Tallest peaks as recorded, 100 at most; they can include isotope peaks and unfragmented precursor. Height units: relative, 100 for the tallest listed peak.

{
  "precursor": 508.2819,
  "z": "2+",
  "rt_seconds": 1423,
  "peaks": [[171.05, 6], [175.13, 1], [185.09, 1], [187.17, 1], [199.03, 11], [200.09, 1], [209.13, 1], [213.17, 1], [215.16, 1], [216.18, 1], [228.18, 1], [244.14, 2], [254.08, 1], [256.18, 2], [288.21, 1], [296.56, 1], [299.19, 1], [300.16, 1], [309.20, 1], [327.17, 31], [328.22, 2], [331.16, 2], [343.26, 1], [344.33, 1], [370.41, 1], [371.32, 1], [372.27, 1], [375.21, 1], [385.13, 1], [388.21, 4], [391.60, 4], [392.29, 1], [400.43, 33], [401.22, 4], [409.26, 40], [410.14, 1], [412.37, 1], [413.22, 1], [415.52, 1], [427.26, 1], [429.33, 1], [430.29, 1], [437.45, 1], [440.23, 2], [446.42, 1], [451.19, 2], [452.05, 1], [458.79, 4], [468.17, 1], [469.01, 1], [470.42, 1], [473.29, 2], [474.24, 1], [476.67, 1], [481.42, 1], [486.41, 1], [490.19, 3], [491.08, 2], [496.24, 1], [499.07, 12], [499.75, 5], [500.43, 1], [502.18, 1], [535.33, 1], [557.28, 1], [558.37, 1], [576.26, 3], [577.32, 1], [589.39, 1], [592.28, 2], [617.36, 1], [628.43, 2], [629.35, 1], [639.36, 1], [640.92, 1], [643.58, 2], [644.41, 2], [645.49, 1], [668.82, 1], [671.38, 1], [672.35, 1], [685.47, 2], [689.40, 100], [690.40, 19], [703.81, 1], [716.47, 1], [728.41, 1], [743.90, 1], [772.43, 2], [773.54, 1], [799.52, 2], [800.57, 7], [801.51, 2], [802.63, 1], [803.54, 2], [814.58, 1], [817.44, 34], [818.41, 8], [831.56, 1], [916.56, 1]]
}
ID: VVQPGFGSPK [secure]
Mods: none
Elemental formula: C47H74N12O13
Calculated mass: 1014.5498 Da
Error: -0.6 ppm
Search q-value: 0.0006
Precursor neutral mass: 1014.549 Da
Matched peaks:
| m/z | ion |
|---|---|
| 171.05 | a2 |
| 199.03 | b2 |
| 327.17 | b3 |
| 331.16 | y3 |
| 388.21 | y4 |
| 400.43 | y8-H2O²⁺ |
| 409.26 | y8²⁺ |
| 458.79 | y9²⁺ |
| 499.07 | parent-H2O²⁺ |
| 628.43 | b6 |
| 629.35 | b6 13C |
| 689.40 | y7 |
| 690.40 | y7 13C |
| 772.43 | b8 |
| 773.54 | b8 13C |
| 799.52 | y8-H2O |
| 817.44 | y8 |
| 818.41 | y8 13C |

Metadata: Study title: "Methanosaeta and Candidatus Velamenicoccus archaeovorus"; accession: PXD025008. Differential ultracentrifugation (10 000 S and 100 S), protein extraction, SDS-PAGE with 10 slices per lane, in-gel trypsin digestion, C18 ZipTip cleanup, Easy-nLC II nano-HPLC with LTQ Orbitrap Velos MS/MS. Sample conditions: run type: fraction series; organism: Methanosaeta and Candidatus Velamenicoccus archaeovorus (enrichment culture); material: cells; medium: methanogenic medium with limonene as carbon source; fraction: gel slice 10. Protease: trypsin. Fragmentation was carried out by CID, with LTQ Orbitrap Velos as the instrument. Expect fragment mass errors of up to 0.5 m/z.